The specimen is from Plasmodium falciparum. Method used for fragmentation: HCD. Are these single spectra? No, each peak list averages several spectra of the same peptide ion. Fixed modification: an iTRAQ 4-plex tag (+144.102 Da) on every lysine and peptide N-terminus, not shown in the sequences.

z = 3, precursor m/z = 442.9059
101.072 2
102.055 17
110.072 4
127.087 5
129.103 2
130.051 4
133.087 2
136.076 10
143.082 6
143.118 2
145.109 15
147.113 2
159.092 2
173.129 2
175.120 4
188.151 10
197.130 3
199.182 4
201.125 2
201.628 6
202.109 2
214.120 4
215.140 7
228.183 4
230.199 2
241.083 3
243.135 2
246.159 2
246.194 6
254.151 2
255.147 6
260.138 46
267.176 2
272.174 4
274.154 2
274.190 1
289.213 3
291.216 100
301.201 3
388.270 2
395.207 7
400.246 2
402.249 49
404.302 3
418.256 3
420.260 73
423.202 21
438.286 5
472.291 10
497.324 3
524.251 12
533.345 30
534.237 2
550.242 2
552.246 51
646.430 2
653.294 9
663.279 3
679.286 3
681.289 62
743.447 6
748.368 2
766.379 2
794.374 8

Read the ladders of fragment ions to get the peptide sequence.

Precursor m/z 442.9059, charge 3+, neutral mass 1325.696 Da.

The y ladder begins at 19.018 (water plus a proton) and is read from the C-terminus:
y1 291.216: +272.198 = K(+144.10)
y2 420.260: +129.044 = E
y3 533.345: +113.085 = L/I
y4 646.430: +113.085 = L/I
Step from the last y ion to MH+: 680.27 = a stretch that the mass alone does not identify

b ions: N-terminus first, starting mass one proton (1.007):
b1 260.138: +259.131 = D with the terminal +144.10
b2 423.202: +163.064 = Y
b3 552.246: +129.044 = E
b4 681.289: +129.043 = E
b5 794.374: +113.085 = L/I
From the last b ion to the whole peptide (MH+ - H2O): 514.32 = a stretch that the mass alone does not identify

Matched peptide: DYEELLEK. Calculated mass: 1325.696 Da. Telling L from I takes more than these masses.

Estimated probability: 0.99
Explained peaks: 291.216: y(1) | 420.260: y(2) | 533.345: y(3) | 267.176: y(3)++ | 646.430: y(4) | 260.138: b(1) | 423.202: b(2) | 552.246: b(3) | 681.289: b(4) | 794.374: b(5) | 274.190: y(1)-NH3 | 402.249: y(2)-H2O | 201.628: y(2)-H2O++ | 534.237: b(3)-H2O | 663.279: b(4)-H2O | 395.207: a(2) | 524.251: a(3) | 653.294: a(4) | 766.379: a(5) | 215.140: int EL-CO | 243.135: int EL | 102.055: E immonium | 136.076: Y immonium | 145.109: cleaved tag